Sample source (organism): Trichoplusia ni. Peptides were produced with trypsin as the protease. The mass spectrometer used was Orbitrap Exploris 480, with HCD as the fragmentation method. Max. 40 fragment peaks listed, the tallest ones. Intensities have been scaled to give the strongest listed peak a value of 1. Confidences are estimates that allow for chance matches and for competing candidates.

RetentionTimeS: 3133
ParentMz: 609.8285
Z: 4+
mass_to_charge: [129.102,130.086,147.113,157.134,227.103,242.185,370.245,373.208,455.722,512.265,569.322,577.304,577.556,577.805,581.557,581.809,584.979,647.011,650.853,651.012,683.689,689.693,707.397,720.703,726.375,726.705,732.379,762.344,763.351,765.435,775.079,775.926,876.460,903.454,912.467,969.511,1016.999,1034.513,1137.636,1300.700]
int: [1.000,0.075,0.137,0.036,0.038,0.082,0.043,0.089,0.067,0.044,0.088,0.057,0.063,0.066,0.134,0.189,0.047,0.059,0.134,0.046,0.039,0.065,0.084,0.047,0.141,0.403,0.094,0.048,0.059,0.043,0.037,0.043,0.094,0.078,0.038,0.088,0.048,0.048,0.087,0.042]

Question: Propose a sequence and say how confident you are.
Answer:
#1 IKQESVNSHIYPAIRNVNPEK | 0.99

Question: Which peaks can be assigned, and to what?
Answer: 147.113 is y1 | 373.208 is y3 | 1137.636 is y10 | 569.322 is y10^2 | 1300.700 is y11 | 650.853 is y11^2 | 707.397 is y12^2 | 775.926 is y13^2 | 876.460 is y15^2 | 969.511 is y17^2 | 689.693 is y18^3 | 732.379 is y19^3 | 775.079 is y20^3 | 581.557 is y20^4 | 242.185 is b2 | 370.245 is b3 | 512.265 is b9^2 | 129.102 is y1-H2O | 130.086 is y1-NH3 | 581.809 is y20^4 isotope